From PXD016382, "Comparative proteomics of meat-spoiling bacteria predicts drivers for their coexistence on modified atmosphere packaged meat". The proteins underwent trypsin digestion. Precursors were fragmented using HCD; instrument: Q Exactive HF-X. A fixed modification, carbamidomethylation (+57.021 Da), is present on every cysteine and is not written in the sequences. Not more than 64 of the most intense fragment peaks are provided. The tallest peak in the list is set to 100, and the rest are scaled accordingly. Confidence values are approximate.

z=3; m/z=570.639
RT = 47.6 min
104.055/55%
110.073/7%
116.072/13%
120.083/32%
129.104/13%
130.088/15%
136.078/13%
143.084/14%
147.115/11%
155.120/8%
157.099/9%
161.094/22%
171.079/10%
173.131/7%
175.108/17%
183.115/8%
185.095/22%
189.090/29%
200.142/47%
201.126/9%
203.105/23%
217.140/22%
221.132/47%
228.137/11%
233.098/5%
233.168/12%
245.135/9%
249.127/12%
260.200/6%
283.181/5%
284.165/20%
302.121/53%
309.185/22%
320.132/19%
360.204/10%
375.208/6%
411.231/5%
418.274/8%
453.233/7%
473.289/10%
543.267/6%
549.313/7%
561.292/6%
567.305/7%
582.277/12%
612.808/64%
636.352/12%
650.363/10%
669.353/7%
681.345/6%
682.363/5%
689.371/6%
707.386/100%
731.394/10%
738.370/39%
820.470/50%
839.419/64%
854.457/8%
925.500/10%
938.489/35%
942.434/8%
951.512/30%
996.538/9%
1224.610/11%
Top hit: TFVTQHAAFAYLANR
Estimated probability: 99%
Other contenders: -
PTMs: none
Molecular formula: C79H116N22O21
Explained intensity: 29%
Bond coverage: 9 of 14
Species: Carnobacterium maltaromaticum
Residues the ladder does not order: T1-F2, V3-Q5, A13-R15
Interpreted peaks: 110.073 imm. H, 120.083 imm. F, 136.078 imm. Y, 221.132 a2, 249.127 b2, 360.204 y3, 473.289 y4, 567.305 y10 2+, 636.352 y5, 707.386 y6, 731.394 y13 2+, 839.419 b8-NH3, 854.457 y7, 925.500 y8, 996.538 y9